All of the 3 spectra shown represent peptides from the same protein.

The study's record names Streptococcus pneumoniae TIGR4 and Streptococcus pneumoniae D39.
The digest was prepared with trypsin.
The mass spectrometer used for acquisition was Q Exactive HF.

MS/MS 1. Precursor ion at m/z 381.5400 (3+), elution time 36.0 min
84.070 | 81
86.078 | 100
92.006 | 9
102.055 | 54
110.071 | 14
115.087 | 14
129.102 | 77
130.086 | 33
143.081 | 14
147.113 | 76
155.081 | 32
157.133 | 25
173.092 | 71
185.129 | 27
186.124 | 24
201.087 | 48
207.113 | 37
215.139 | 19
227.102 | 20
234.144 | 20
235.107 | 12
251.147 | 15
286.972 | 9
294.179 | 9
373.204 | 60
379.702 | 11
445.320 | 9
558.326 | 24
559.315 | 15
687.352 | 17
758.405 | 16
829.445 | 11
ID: AELAAEGKPEK [very strong, 99%]
Peak identities: Imm-E at 102.055, y1-H2O at 129.102, y1-NH3 at 130.086, y1 at 147.113, a2 at 173.092, b2 at 201.087, y3 at 373.204, y7++ at 379.702, y5 at 558.326, y7 at 758.405, y8 at 829.445

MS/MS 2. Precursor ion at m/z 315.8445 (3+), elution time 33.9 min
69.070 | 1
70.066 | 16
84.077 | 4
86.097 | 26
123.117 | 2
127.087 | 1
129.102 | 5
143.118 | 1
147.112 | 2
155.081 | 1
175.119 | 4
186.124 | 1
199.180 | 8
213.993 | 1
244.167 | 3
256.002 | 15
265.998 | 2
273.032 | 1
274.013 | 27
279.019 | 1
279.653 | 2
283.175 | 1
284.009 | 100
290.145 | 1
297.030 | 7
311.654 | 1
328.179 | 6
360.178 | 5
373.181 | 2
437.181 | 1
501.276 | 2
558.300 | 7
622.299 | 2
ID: IIPGKM[+15.9949]DR [very strong, 99%]
Peak identities: Imm-P at 70.066, Imm-L/I at 86.097, y1 at 175.119, a2 at 199.180, y5-CH4SO++ at 279.653, internal-PGK at 283.175, y2 at 290.145, y5++ at 311.654, y6-CH4SO++ at 328.179, y6++ at 360.178, y3-CH4SO at 373.181, y3 at 437.181, y4-CH4SO at 501.276, y5-CH4SO at 558.300, y5 at 622.299

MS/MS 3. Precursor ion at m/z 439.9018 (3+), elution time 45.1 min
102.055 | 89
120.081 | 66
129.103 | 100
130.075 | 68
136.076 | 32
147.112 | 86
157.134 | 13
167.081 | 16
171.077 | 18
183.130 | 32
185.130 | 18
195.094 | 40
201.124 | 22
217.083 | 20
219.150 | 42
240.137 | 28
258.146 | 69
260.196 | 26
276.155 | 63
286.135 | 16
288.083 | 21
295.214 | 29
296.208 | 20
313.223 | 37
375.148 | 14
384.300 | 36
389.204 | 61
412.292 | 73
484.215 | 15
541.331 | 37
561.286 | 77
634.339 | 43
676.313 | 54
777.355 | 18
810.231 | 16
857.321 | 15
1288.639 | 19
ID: KALVETDGDIEK [very strong, 99%]
Peak identities: Imm-E at 102.055, y1-H2O at 129.103, y1 at 147.112, y2-H2O at 258.146, y2 at 276.155, internal-DGD at 288.083, b3-H2O at 295.214, b3 at 313.223, b4 at 412.292, b5 at 541.331, y5 at 561.286, y6 at 676.313, y7 at 777.355

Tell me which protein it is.
Elongation factor Ts (tsf, Q04HW4, Streptococcus pneumoniae).

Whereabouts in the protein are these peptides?
KALVETDGDIEK (25-36), AELAAEGKPEK (253-263), IIPGKMDR (268-275).

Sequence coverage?
31 of 346 residues; coverage 9%.